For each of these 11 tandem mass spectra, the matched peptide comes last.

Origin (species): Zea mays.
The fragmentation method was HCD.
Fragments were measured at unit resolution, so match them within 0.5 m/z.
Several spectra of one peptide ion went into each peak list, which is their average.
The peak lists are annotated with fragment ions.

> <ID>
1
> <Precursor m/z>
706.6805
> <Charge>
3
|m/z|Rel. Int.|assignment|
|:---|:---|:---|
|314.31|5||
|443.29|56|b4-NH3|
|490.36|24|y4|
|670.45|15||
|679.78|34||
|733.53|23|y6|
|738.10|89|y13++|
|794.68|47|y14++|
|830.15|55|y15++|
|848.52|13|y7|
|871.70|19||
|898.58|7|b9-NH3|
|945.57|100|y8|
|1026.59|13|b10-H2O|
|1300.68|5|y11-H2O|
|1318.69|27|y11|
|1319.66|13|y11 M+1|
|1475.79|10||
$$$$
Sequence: QAIM(+15.99)AIGVDEEPDKDTLEK
Assignment confidence: highly likely, 90%
Residues the ladder does not order: Q1-M4, G7-V8, D9-E11, K14-D15, T16-K19

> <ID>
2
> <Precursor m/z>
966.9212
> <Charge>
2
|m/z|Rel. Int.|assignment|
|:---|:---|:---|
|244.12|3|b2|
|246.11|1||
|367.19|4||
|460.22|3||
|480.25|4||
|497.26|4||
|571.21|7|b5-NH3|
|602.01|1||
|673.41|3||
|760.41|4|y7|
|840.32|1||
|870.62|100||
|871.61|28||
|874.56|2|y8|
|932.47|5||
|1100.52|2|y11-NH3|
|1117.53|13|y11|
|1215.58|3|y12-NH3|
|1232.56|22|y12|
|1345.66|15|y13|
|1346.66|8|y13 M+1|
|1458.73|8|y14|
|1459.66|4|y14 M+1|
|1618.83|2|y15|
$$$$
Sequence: QDAC(+57.02)LIDADGNVNDAGER
Assignment confidence: highly likely, 90%
Residues the ladder does not order: Q1-D2, A8-G10, V12-R18

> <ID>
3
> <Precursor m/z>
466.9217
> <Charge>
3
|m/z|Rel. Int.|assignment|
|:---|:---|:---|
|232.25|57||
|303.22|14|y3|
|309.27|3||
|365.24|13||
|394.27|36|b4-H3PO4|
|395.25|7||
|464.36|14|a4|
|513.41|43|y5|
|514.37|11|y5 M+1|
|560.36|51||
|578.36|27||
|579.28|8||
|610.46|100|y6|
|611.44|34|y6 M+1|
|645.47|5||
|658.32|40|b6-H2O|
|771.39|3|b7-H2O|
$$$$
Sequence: RAPS(+79.97)PSLPPIGVK
Assignment confidence: highly likely, 85%
Alternative assignments: another sequence or form (less likely, 15%)
Residues the ladder does not order: R1-L7, P9-I10, G11-K13

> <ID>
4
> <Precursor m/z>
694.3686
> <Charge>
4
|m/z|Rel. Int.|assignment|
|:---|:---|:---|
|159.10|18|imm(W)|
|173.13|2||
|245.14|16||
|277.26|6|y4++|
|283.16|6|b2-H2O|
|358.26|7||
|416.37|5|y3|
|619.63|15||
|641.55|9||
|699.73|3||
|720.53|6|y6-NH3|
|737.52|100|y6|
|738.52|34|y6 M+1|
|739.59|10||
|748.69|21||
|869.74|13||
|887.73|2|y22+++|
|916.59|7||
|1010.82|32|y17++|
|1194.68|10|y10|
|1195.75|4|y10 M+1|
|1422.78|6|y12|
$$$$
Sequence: NWPPFLPLIHHDITNEIPSHLQR
Assignment confidence: highly likely, 90%
Residues the ladder does not order: W2-L6, P7-H11, D12-I13, T14-I17, P18-S19, L21-R23

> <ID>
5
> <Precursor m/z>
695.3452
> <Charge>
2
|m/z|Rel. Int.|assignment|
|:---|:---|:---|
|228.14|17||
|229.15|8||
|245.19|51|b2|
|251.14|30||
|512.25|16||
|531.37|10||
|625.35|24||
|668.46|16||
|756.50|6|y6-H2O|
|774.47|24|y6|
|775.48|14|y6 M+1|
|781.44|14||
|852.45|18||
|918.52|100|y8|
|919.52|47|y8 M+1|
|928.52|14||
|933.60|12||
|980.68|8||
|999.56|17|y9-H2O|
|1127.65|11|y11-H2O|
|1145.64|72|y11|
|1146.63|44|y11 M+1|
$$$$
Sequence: LMAGVGSHDDLFK
Assignment confidence: highly likely, 90%
Residues the ladder does not order: L1-M2, A3-V5, G6-S7, H8-K13

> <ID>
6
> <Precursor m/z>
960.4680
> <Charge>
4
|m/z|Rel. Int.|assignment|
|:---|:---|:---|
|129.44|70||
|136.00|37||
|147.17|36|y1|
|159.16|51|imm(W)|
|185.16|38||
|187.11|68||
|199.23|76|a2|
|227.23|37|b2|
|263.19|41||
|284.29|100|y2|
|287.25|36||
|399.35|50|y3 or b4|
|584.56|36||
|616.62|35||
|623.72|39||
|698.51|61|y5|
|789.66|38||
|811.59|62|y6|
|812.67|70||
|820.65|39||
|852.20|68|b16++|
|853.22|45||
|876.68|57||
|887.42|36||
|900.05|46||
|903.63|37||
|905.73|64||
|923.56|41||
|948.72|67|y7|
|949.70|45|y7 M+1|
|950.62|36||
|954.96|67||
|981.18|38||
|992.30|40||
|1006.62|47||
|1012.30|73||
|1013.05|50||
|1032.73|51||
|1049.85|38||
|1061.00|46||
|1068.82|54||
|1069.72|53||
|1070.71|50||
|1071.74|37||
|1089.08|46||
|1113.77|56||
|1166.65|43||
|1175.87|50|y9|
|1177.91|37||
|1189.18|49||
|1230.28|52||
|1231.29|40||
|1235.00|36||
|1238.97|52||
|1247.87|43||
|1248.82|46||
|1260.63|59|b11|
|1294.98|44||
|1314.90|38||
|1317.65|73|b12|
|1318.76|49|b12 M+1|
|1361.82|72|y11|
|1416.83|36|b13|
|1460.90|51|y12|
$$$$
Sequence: LLDGEEHDFGFGVTNALDVWYVDANLHLWLDHK
Assignment confidence: almost certain, 99%
Residues the ladder does not order: D3-F11, T14-A16, L17-Y21, D23-A24, N25-L26, W29-D31

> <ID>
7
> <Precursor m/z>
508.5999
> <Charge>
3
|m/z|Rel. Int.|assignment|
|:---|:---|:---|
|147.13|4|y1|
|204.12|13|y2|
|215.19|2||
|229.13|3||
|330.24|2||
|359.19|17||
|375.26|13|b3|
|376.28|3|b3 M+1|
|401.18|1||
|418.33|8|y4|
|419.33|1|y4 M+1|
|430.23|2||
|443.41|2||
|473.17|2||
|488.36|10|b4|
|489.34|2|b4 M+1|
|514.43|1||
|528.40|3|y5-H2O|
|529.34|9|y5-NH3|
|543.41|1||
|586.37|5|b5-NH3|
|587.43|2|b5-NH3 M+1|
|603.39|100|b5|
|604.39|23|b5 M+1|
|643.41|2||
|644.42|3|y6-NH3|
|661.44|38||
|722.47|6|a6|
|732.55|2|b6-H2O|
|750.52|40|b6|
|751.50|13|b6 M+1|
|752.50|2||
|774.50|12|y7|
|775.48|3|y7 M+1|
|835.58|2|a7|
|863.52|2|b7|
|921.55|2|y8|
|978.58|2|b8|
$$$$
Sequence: RAFLDFLDQDVGK
Assignment confidence: almost certain, 99%
Residues the ladder does not order: R1-F3, D10-V11

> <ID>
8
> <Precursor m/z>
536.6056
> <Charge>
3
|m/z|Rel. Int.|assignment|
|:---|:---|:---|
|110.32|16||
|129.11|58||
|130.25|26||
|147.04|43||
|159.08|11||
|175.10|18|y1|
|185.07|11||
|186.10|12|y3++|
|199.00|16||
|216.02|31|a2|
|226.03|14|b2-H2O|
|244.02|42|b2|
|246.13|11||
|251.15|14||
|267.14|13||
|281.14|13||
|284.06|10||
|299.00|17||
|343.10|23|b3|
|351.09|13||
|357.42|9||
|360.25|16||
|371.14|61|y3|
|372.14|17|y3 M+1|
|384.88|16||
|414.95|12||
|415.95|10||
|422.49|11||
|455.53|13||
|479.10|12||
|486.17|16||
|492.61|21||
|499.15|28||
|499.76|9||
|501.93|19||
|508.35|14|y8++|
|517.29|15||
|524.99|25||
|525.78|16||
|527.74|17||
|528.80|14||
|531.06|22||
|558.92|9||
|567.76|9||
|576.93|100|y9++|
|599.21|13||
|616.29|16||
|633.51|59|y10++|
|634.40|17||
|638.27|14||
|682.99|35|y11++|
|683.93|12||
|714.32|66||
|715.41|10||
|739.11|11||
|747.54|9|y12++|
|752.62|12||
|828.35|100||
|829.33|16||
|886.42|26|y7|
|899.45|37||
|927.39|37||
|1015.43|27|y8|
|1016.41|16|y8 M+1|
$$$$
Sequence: NEVLHEEEEKPVR
Assignment confidence: almost certain, 99%
Residues the ladder does not order: E7-K10, P11-V12

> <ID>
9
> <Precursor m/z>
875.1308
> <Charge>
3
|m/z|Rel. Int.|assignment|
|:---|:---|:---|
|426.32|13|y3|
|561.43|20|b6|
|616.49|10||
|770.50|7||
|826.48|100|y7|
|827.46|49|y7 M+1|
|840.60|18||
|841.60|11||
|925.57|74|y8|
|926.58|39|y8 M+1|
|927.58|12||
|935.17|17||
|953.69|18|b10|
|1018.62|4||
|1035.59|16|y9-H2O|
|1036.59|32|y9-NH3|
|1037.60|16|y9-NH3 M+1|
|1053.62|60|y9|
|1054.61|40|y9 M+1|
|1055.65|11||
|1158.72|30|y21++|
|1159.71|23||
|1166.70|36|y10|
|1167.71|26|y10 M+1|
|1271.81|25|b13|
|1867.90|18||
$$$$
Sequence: LPPGPVPVPVFGNWLQVGDDLNHR
Assignment confidence: highly likely, 90%
Residues the ladder does not order: L1-P3, G4-V6, P7-V10, F11-N13, G18-L21, N22-R24

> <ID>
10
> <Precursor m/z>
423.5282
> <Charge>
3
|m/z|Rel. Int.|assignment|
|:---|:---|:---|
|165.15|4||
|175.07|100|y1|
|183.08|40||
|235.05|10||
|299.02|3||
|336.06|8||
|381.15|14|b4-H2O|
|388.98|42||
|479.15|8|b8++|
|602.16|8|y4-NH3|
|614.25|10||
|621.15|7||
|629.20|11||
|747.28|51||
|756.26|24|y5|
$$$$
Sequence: NLGNNHFC(+57.02)HR
Assignment confidence: highly likely, 90%
Residues the ladder does not order: N1-N5, H6-C8

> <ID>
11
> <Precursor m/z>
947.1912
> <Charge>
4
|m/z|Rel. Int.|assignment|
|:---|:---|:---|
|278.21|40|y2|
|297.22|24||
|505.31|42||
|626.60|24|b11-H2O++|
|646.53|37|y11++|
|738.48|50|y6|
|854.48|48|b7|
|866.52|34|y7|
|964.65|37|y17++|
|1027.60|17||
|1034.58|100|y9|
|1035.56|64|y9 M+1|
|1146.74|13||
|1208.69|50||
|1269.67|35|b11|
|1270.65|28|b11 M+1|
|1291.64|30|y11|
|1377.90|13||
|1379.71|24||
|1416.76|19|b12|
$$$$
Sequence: MLHAC(+57.02)LQATNEFITDLPDHTVSPC(+57.02)PAQYAPEMK
Assignment confidence: highly likely, 90%
Residues the ladder does not order: M1-Q7, A8-E11, I13-L16, P17-S22, P23-C24, P25-A26, Y28-E31, M32-K33